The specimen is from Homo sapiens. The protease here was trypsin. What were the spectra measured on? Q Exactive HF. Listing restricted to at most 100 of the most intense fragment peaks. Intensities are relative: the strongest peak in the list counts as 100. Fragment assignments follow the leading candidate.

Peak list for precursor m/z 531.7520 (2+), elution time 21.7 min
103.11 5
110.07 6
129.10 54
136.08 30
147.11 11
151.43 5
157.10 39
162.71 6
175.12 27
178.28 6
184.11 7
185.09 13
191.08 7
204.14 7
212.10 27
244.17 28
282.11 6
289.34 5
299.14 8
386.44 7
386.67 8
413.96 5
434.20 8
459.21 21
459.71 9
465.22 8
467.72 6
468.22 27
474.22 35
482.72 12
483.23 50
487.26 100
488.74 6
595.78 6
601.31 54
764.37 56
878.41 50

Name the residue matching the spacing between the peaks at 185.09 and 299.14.
Gap 114.05: asparagine (N), residue mass 114.04.

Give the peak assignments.
175.12 y_1
487.26 y_4
601.31 y_5
764.37 y_6
878.41 y_7
185.09 b_2
299.14 b_3
282.11 b_3-NH3
157.10 a_2
184.11 internal-PN-CO
212.10 internal-PN
136.08 immonium Y

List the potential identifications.
SPNYNPQSR (very high)

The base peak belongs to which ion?
m/z 487.26: y_4, the last 4 residues (PQSR), charge 1+.